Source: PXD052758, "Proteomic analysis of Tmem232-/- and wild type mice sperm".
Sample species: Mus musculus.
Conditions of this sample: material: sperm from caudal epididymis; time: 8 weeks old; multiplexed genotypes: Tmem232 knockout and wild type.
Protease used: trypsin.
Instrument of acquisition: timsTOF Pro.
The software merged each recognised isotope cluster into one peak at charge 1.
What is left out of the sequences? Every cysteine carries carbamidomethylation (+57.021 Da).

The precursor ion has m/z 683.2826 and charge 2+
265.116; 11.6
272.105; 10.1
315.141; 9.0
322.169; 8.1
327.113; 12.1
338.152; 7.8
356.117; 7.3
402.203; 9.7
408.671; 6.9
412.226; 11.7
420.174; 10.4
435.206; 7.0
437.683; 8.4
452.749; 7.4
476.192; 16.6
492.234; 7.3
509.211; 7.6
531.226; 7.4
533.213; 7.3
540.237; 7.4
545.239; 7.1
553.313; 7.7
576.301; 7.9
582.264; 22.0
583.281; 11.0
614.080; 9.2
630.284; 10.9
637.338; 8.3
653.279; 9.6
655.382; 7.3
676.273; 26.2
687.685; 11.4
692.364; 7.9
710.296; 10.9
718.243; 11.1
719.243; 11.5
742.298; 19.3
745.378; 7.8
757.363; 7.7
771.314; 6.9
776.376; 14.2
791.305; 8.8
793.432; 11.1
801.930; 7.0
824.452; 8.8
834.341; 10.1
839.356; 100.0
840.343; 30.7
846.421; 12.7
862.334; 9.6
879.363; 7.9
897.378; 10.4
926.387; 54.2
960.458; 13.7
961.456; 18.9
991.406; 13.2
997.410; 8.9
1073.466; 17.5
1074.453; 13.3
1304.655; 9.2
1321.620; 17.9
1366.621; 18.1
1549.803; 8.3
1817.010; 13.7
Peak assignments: {"435.206": "y4+", "582.264": "y5+", "742.298": "y6+", "839.356": "y7+", "420.174": "y7++", "926.387": "y8+", "1073.466": "y9+", "509.211": "b4-H2O+", "265.116": "a2+"}
Putative IDs:
- EYFSPCFAGCK [0.99]
Modifications: only the fixed ones
Elemental formula: C61H84N14O18S2
Precursor error: -1.7 ppm
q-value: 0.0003
From protein: Solute carrier organic anion transporter family member 6C1 (Slco6c1, Q8C0X7)
Protein positions: 512-522
Protein's organism: Mus musculus
Measured neutral mass: 1364.551 Da
Stretches of unproven order: E1-Y2, A8-K11